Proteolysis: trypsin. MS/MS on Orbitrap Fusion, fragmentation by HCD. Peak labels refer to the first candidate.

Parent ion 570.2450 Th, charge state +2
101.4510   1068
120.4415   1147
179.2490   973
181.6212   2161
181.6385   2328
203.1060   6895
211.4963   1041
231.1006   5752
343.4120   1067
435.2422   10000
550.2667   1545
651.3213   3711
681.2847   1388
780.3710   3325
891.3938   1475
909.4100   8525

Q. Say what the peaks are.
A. {"435.2422": "y3", "550.2667": "y4", "651.3213": "y5", "780.3710": "y6", "909.4100": "y7", "231.1006": "b2", "891.3938": "y7-H2O", "203.1060": "a2"}

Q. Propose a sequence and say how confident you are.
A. TEEETDPYR
Confidence: 99%
Competing matches: -